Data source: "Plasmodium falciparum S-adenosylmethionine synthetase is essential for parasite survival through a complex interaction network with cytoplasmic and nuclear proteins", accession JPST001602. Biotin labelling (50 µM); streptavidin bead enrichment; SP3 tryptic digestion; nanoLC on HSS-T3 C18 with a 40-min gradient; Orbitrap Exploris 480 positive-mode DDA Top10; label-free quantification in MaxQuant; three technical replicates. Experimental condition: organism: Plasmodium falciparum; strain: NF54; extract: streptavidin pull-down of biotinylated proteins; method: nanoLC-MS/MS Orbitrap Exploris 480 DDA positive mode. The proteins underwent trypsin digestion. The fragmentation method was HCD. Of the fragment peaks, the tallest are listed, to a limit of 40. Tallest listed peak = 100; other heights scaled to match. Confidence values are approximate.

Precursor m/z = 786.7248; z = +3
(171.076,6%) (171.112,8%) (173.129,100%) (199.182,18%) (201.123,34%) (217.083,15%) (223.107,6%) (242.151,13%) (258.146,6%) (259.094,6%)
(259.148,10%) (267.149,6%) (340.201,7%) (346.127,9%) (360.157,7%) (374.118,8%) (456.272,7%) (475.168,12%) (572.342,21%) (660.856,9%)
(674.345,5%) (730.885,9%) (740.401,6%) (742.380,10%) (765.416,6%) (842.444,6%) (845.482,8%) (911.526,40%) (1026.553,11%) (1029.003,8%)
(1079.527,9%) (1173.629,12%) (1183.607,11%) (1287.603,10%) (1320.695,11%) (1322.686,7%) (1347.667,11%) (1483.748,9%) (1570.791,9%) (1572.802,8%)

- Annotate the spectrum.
  173.129: a2
201.123: b2
217.083: internal-TD
242.151: internal-LQ
258.146: y2-NH3
259.094: internal-EE
340.201: internal-PNK
346.127: internal-TDE
360.157: internal-FDP
374.118: internal-DEE
456.272: y8(2+)
475.168: internal-TDEE
572.342: y5
660.856: y11(2+)
742.380: y12(2+)
842.444: y14(2+)
911.526: y8
1026.553: y9
1029.003: y17(2+)
1079.527: y18(2+)
1173.629: y10
1320.695: y11
1483.748: y12
1570.791: y13

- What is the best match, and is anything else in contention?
  SLTDEEISYFFDPNKPSLQK
Certainty: near certain, 99%

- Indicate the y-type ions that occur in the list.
  y5, y8, y9, y10, y11, y12, y13, y14, y17 and y18.

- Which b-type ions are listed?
  b2.

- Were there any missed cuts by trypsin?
  Missed cleavages: none.

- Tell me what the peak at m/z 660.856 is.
  Peak m/z 660.856 -> y11(2+): the last 11 residues (FFDPNKPSLQK), charge 2+.